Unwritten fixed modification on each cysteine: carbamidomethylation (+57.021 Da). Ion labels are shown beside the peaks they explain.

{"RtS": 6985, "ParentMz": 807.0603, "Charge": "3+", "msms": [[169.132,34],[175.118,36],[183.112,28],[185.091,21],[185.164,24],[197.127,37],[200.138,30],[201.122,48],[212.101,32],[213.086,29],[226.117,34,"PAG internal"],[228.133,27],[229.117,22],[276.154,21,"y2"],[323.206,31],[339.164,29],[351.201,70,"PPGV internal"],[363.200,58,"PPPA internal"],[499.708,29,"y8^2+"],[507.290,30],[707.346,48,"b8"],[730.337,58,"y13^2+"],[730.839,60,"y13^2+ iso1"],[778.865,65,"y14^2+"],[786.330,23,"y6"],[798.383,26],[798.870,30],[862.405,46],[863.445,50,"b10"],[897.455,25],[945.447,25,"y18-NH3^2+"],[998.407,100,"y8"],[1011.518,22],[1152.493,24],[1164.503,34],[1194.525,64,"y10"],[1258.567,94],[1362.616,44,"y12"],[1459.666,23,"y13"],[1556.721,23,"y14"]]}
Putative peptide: GVPAGMPPGVPPPAPVPDYMSEEK (90%)
Chemical formula: C109H167N25O33S2
Precursor error: -0.4 ppm
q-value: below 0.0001
Source protein: Pre-mRNA-processing-splicing factor 8 (PRPF8, A0A671XKY5)
Taxon: Sparus aurata

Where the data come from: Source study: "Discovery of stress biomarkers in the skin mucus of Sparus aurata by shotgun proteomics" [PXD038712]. The sample was prepared from Sparus aurata. Sample conditions: material: skin mucus; treatment: hypoxia. Digestion protease: trypsin. The experiment used Q Exactive as its mass spectrometer.